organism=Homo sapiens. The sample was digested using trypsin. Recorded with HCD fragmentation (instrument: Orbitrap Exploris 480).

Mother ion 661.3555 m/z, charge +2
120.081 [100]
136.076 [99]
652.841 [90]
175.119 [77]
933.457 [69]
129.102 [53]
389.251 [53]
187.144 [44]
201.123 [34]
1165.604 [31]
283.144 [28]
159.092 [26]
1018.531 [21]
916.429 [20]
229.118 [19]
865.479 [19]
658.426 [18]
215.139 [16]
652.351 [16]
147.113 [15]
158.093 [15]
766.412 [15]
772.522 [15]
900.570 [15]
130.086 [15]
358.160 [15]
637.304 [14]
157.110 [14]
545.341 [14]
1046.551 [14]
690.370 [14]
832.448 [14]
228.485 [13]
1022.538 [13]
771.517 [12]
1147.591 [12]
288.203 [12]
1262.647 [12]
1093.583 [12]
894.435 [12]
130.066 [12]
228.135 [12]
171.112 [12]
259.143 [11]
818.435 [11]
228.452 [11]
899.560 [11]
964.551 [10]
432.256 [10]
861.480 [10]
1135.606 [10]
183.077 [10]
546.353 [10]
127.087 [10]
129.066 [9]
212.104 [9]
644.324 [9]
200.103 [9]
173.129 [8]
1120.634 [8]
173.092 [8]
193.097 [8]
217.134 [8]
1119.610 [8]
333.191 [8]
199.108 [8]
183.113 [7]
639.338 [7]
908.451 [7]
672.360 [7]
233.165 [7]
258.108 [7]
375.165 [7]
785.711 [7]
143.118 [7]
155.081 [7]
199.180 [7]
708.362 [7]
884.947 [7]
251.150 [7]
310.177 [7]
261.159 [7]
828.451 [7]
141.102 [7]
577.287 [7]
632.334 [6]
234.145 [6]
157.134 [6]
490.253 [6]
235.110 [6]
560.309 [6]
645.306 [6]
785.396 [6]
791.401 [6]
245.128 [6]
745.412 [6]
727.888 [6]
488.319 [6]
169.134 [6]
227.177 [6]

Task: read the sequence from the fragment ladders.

The precursor has m/z 661.3555 and charge 2+, which gives a neutral mass of 1320.696 Da.

y ions read from the C-terminal end; the starting point is water plus a proton (19.018):
y1 175.119: +156.101 = R
y3 389.251: +214.132 = a mass that would fit L/I + T
y5 632.334: +243.083 = a mass that would fit D + Q, or E + N, or G + W
y6 745.412: +113.078 = L/I
y7 832.448: +87.036 = S
y8 1018.531: +186.083 = W
y9 1165.604: +147.073 = F
From the last y ion to the intact peptide (MH+): 156.10 = R

Starting from a proton (1.007), the b series reads from the N-terminus:
b? 490.253: +489.246 = a gap (residues unknown)
b? 577.287: +87.034 = S
b? 690.370: +113.083 = L/I
b? 818.435: +128.065 = Q
b? 933.457: +115.022 = D
b? 1046.551: +113.094 = L/I
b? 1147.591: +101.040 = T
Remaining mass between the last b ion and MH+ - H2O: 156.10 = R

The peptide comes out as RFWSLQDLTR, calculated mass 1320.694 Da. These steps cannot tell L from I.

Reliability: 0.99
Peak assignments: 175.119 y1; 389.251 y3; 632.334 y5; 745.412 y6; 832.448 y7; 1018.531 y8; 1165.604 y9; 490.253 b3; 577.287 b4; 690.370 b5; 818.435 b6; 933.457 b7; 1046.551 b8; 1147.591 b9; 157.110 y1-H2O; 158.093 y1-NH3; 259.143 y2-NH3; 672.360 b5-H2O; 916.429 b7-NH3; 652.351 precursor-H2O^2; 652.841 precursor-NH3^2; 120.081 imm F; 159.092 imm W